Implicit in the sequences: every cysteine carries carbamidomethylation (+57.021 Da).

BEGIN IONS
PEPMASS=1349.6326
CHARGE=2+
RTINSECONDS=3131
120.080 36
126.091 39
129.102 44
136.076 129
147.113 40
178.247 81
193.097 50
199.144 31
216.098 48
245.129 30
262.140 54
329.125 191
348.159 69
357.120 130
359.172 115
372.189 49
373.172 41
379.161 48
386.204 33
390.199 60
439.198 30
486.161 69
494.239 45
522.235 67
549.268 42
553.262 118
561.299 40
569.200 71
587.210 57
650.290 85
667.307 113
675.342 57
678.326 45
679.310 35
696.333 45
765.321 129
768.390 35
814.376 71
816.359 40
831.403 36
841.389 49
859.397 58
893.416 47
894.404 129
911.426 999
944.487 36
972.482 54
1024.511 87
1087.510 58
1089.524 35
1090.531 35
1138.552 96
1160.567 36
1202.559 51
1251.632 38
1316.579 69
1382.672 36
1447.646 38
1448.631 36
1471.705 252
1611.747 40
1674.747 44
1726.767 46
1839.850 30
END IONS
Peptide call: [Acetyl]-KSQYFYIDNDMINIPFNYQDK (moderate, 80%)
Observed mass: 2697.251 Da
Marked peaks:
m/z 120.080: Imm-F
m/z 129.102: y1-H2O
m/z 136.076: Imm-Y
m/z 147.113: y1
m/z 216.098: internal SQ
m/z 245.129: internal PF
m/z 262.140: y2
m/z 359.172: internal MIN
m/z 372.189: y3-H2O
m/z 373.172: y3-NH3
m/z 379.161: internal SQY
m/z 386.204: b3
m/z 390.199: y3
m/z 439.198: internal QYF
m/z 522.235: internal PFNY
m/z 549.268: b4
m/z 553.262: y4
m/z 650.290: internal PFNYQ
m/z 667.307: y5
m/z 678.326: b5-H2O
m/z 679.310: b5-NH3
m/z 696.333: b5
m/z 765.321: internal PFNYQD
m/z 814.376: y6
m/z 831.403: a6
m/z 841.389: b6-H2O
m/z 859.397: b6
m/z 893.416: y7-H2O
m/z 911.426: y7
m/z 944.487: a7
m/z 972.482: b7
m/z 1024.511: y8
m/z 1087.510: b8
m/z 1138.552: y9
m/z 1251.632: y10
m/z 1316.579: b10
m/z 1382.672: y11
m/z 1611.747: y13
m/z 1674.747: b13
m/z 1726.767: y14
m/z 1839.850: y15

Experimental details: Organism of origin: Prevotella intermedia ATCC 25611 = DSM 20706. Sample conditions: strain: ATCC 25611. Enzymatic digestion was performed using trypsin. For these measurements the instrument was Orbitrap Fusion Lumos.